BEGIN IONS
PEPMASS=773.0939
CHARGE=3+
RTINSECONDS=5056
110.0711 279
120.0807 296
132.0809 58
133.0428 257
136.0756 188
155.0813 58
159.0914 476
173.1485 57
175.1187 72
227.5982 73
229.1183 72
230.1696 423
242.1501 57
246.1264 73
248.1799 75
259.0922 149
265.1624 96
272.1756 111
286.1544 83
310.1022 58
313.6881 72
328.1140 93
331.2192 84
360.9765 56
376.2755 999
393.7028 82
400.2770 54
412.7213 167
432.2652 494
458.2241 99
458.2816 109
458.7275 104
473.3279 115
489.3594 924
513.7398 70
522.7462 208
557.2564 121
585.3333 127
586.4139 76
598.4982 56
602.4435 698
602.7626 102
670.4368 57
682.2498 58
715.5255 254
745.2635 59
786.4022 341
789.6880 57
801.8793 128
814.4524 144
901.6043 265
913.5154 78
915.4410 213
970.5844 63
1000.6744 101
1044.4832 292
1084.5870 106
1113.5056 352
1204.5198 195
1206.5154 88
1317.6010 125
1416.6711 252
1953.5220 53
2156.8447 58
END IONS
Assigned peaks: y1 +K(+229.16) = 376.2755, y2 +L = 489.3594, y3 +L = 602.4435, y4 +L = 715.5255, y5 +W = 901.6043, y6 +V = 1000.6744, b1 +(+229.16)-T = 331.2192, b2 +T = 432.2652, b5 +PPC(+57.02) = 786.4022, b6 +E = 915.4410, b7 +E = 1044.4832, b8 +C(+57.02) = 1204.5198, b9 +I = 1317.6010, b10 +V = 1416.6711, internal EE = 259.0922, internal VW = 286.1544, C(cam) immonium = 133.0428, W immonium = 159.0914, cleaved tag = 230.1696
Top candidate: (+229.16)-TTPPC(+57.02)EEC(+57.02)IVWLLLK(+229.16)
Certainty: 0.99
Modifications: a TMT 6/10/11-plex tag on the N-terminus, carbamidomethylation on C5, carbamidomethylation on C8 and a TMT 6/10/11-plex tag on K15; Chemical formula: C100[13C]8H175N21[15N]2O28S2; Error: -1.2 ppm; Cleavages seen: 12 of 14; From protein: Carbonic anhydrase 3 (Ca3, P16015); Species: Mus musculus; Observed mass: 2316.260 Da; Specificity: one end was not made by the enzyme

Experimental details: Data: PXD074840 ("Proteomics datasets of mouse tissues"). organism=Mus musculus. Sample details: strain: C57BL/6N; sex: male and female mixed in TMT set. The proteins were cleaved with trypsin. Mass spectrometer Orbitrap Exploris 240, fragmentation HCD.